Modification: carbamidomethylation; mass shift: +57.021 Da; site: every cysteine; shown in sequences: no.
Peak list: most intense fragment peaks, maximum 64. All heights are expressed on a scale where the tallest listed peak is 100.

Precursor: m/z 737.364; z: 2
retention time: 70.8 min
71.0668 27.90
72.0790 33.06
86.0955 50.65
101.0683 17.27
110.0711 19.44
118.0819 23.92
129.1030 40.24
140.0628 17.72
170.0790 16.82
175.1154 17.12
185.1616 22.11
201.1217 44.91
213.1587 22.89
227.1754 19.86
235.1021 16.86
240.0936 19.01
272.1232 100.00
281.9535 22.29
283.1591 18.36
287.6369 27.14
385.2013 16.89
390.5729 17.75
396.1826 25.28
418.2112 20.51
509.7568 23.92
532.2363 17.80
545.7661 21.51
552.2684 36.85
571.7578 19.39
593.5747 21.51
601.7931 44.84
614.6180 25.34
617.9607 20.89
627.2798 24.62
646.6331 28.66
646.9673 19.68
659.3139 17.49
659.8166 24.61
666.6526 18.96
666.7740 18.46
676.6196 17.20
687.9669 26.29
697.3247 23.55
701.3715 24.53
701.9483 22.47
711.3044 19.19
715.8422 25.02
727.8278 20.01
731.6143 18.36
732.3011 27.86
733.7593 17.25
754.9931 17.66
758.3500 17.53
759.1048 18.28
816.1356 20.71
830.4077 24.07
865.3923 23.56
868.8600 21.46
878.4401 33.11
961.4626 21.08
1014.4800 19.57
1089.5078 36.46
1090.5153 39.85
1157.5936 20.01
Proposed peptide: GVDIGAMEFIHER
Certainty: very high, 99%
Also possible: none found
Molecular formula: C64H100N18O20S; Calculated monoisotopic mass: 1472.7082 Da; Matched intensity: 33%; Organism: Haloferax mediterranei; Order taken from the database: G1-V2, G5-A6, F9-E12
Explained peaks:
* 72.0790 = imm. V
* 86.0955 = imm. L/I
* 110.0711 = imm. H
* 129.1030 = a2
* 175.1154 = y1
* 272.1232 = b3
* 385.2013 = b4
* 601.7931 = y10++
* 659.3139 = y11++
* 659.8166 = y11++ isotope
* 701.3715 = y5
* 830.4077 = y6
* 961.4626 = y7
* 1014.4800 = y8-H2O
* 1089.5078 = y9
* 1090.5153 = y9 isotope

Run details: The material is from Haloferax mediterranei ATCC 33500. Sample conditions: strain: R-4 (ATCC 33500); material: membrane fraction (detergent micelles); genotype: wild type; treatment: anaerobic with 50 mM nitrate (denitrifying); time: 6 days anaerobic incubation; medium: 20% salt water with 0.5% yeast extract; extract: Triton X-100 solubilised membrane proteins; method: reversed-phase peptide LC, positive ESI QTOF, Auto MS/MS. Proteins were cut into peptides with trypsin. Dissociation method: CID.